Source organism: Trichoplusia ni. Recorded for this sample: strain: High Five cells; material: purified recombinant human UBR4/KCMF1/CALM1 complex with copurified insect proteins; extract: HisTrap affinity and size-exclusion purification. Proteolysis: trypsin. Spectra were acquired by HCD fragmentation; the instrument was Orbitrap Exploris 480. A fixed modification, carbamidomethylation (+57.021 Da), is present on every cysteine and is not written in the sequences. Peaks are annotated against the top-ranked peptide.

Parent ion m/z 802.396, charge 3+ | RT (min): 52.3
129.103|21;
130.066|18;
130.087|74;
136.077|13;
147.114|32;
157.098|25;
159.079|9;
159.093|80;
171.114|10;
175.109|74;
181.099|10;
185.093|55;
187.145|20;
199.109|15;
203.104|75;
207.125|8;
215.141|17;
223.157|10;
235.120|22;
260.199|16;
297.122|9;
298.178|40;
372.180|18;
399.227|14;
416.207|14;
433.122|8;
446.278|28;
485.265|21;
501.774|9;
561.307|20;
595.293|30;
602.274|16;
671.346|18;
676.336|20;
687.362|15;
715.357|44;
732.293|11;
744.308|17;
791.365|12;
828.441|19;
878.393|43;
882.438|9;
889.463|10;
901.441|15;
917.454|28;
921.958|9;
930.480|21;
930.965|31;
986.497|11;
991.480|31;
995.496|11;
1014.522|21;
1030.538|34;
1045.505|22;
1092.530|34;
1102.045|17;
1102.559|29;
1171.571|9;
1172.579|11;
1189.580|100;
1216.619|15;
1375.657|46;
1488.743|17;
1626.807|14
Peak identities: 1189.580 -> y10; 159.093 -> immonium W; 203.104 -> b2; 130.087 -> y1-NH3; 175.109 -> a2; 185.093 -> b2-H2O; 1375.657 -> y11; 878.393 -> y7; 298.178 -> b3-H2O; 1030.538 -> b9; 1092.530 -> y9; 147.114 -> y1; 991.480 -> y8; 595.293 -> y10++; 446.278 -> y3; 917.454 -> b8; 235.120 -> int PH; 1045.505 -> y17++; 485.265 -> int PHHI; 129.103 -> y1-H2O; 676.336 -> y5; 561.307 -> y4; 187.145 -> int TL-CO; 372.180 -> int PHH; 671.346 -> int PHHIW; 1102.045 -> y18++; 1488.743 -> y12; 215.141 -> int TL; 260.199 -> y2; 1216.619 -> b10; 199.109 -> int PT; 399.227 -> b4-H2O; 791.365 -> y6; 1172.579 -> y10-H2O isotope; 181.099 -> int PT-H2O; 889.463 -> a8; 171.114 -> int PT-CO; 921.958 -> y15-NH3++; 1171.571 -> y10-H2O; 433.122 -> int SDDD; 207.125 -> int PH-CO
Suggested sequence: TTLTEPHHIWPTLSDDDWIK (very strong)
Molecular formula: C110H161N27O34 | Bond coverage: 14 of 19 | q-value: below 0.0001 | From protein: Pre-mRNA-processing-splicing factor 8 (LOC113502029, A0A7E5WFK0) | Position in protein: 1986-2005 | Observed mass: 2404.166 Da